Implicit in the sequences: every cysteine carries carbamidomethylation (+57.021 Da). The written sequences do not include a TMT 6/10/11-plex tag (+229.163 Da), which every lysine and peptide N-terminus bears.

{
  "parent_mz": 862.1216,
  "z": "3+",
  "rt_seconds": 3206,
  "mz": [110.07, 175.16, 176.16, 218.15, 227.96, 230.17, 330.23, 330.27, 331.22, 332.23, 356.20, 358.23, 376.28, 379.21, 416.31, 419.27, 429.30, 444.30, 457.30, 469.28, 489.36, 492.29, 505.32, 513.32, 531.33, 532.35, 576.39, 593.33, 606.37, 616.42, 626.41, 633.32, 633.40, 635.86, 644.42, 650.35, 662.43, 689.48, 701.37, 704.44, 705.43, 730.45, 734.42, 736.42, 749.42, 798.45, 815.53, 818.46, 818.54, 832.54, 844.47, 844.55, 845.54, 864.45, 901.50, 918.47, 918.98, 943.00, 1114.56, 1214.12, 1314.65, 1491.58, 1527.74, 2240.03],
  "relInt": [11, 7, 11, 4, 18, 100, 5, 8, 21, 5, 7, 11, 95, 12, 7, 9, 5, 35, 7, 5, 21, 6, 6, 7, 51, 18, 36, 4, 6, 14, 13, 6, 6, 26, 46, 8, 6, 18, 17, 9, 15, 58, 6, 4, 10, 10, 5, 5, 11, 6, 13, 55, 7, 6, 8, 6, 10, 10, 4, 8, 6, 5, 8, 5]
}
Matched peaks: 230.17 (intact tag); 330.23 (a1); 358.23 (b1); 376.28 (y1); 429.30 (a2); 457.30 (b2); 593.33 (y3); 633.32 (y4-NH3); 635.86 (b7 2+); 650.35 (y4); 701.37 (b4); 749.42 (y5); 864.45 (y6); 918.47 (b12 2+); 918.98 (b12 2+ isotope); 1314.65 (y10)
Sequences that fit:
1) QVEDKPDVTYSDVGGCK	99%
PTMs: only the fixed ones | Chemical formula: C103[13C]12H185N24[15N]3O37S | Theoretical neutral mass: 2583.3459 Da | Precursor mass error: -1.1 ppm | Explained intensity: 32% | Bond coverage: 9 of 16 | From protein: 26S proteasome regulatory subunit 7 (Rpt1, Q7KMQ0) | Measured neutral mass: 2583.343 Da | Specificity: one end was not made by the enzyme | Residues whose order the peaks leave open: E3-D4, K5-D7, V8-S11, G15-C16

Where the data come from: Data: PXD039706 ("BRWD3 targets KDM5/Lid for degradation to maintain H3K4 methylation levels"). organism=Drosophila melanogaster. Sample conditions: material: embryos; time: 18-24 h after egg laying; extract: anti-HA immunoprecipitation; mixed conditions: BRWD3-HA IP and Oregon-R control IP, 3 replicates each. Digestion was done with trypsin. The peptide ions were fragmented by HCD; the mass spectrometer was Orbitrap Fusion.